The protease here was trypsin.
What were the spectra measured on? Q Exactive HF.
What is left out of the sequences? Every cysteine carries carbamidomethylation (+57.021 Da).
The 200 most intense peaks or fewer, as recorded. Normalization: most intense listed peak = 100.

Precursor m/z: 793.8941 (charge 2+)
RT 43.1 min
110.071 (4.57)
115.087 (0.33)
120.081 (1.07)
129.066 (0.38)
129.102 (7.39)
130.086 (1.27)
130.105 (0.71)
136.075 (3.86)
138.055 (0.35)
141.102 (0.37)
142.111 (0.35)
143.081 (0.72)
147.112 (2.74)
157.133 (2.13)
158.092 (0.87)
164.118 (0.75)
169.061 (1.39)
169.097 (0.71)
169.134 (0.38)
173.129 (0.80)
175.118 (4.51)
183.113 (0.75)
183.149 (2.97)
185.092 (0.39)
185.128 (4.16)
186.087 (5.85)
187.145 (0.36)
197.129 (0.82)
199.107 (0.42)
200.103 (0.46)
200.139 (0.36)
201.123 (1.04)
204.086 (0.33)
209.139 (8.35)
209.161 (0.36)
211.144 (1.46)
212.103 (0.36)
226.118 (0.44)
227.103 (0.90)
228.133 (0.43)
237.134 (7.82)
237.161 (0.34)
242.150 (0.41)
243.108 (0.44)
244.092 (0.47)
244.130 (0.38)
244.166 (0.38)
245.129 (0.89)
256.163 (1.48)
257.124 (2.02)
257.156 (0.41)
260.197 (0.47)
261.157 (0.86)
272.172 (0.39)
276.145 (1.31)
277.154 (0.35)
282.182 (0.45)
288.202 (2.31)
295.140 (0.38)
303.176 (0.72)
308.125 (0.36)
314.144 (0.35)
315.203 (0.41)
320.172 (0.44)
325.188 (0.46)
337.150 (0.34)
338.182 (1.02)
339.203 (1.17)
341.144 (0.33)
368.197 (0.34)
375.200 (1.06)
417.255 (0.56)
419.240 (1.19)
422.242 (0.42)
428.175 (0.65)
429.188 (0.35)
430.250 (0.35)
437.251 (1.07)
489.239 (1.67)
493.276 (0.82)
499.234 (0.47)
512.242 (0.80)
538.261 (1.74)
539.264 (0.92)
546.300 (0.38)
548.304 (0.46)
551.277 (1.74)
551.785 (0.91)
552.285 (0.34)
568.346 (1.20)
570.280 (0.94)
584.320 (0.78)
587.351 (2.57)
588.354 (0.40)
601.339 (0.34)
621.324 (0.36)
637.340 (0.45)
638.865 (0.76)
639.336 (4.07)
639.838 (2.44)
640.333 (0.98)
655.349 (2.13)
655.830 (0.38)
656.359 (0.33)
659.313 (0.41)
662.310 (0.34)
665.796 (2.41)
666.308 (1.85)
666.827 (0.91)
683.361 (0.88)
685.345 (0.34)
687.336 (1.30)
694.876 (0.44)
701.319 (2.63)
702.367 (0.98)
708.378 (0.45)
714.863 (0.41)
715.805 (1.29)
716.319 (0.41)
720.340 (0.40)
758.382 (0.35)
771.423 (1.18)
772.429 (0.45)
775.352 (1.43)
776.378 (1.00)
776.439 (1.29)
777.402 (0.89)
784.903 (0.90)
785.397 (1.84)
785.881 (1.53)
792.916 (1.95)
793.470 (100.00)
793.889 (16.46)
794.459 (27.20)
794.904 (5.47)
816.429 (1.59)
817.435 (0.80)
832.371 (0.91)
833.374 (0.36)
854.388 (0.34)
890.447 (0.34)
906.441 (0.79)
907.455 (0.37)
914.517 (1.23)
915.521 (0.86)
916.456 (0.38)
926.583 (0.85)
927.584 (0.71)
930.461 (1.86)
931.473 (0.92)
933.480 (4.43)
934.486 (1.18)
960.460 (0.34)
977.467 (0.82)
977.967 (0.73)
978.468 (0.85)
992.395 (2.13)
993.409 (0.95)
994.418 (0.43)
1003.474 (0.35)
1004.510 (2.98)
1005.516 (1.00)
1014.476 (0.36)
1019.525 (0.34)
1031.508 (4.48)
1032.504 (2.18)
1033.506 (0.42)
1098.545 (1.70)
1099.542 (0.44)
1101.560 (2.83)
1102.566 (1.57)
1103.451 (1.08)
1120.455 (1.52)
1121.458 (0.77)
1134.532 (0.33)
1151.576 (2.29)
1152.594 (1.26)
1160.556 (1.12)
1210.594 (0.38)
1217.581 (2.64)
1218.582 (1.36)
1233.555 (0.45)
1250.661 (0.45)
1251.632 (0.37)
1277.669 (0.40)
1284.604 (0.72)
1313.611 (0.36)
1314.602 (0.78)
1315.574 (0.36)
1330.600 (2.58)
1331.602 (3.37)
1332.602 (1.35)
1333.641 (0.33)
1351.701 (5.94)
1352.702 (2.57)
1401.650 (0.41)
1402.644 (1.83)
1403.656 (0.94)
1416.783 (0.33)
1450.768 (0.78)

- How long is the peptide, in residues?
  Peptide length = 15 residues.

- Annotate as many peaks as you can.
  y2 +RI (288.202), y5 +GLE (587.351), y6 +D (702.367), y7 +N (816.429), y8 +N (930.461), y9 +T (1031.508), y10 +E (1160.556), y11 +G (1217.581), y12 +N (1331.602), y12 2+ (666.308), y13 +A (1402.644), b2 +IA (185.128), b3 +A (256.163), y6-NH3 (685.345), y9-NH3 (1014.476), y12-H2O (1313.611), y12-NH3 (1314.602), b6-H2O (538.261), a2 (157.133), p 2+ (793.889), b6-H2O 13C (539.264), y5 13C (588.354), y7 13C (817.435), y9 13C (1032.504), y9 13C2 (1033.506), y11 13C (1218.582), y12 13C (1332.602), y13 13C (1403.656)

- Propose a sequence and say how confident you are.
  IAANGETNNDGLERI - 0.99
Looks chimeric with: HVTVFAPTNQAFQK (2+, m/z 794.42): y1 (147.112), b2 (237.134), b3 (338.182), y3 (422.242), b4 (437.251), y4 (493.276), b5 (584.320), b6 (655.349), y8 (933.480), y9 (1004.510), y10 (1151.576), y12 (1351.701), y13 (1450.768)